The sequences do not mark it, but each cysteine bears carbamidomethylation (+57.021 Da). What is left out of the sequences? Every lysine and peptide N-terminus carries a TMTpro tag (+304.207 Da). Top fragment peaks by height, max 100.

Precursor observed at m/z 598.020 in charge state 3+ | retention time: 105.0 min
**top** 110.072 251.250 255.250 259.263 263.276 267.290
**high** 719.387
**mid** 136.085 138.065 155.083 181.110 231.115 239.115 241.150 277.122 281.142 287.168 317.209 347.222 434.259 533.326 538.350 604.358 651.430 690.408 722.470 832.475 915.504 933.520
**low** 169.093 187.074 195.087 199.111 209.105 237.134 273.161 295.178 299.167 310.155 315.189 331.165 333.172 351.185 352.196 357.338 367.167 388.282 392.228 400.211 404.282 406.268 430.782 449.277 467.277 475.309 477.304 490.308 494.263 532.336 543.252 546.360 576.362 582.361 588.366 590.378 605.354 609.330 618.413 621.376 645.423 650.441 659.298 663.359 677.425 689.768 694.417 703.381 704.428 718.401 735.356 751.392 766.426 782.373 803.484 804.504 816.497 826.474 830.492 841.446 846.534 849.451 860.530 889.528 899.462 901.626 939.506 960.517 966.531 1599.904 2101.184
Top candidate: EVADITHALSK
Match confidence: 0.99
Explained intensity: 23% | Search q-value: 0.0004 | Source protein: Rab3 GTPase-activating protein catalytic subunit (Rab3gap1, A0A8C2QMQ4) | Residues the ladder does not order: S10-K11
What each peak is: 110.072 -> H immonium; 719.387 -> b4+; 538.350 -> y2+; 722.470 -> y4+; 933.520 -> b6+; 651.430 -> y3+; 832.475 -> b5+; 533.326 -> b2+; 604.358 -> b3+; 434.259 -> b1+; 915.504 -> b6-H2O+; 406.268 -> a1+; 352.196 -> internal ITH; 576.362 -> a3+

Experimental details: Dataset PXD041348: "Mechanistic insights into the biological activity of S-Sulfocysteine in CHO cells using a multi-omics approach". The sample analysed here came from Cricetulus griseus. Experimental condition: run type: fraction series; strain: CHO-K1 GS; material: cells; extract: tryptic peptides, high pH reversed-phase fraction; fraction: fraction 3. Proteolytic enzyme: trypsin. Analysis was carried out on timsTOF Pro.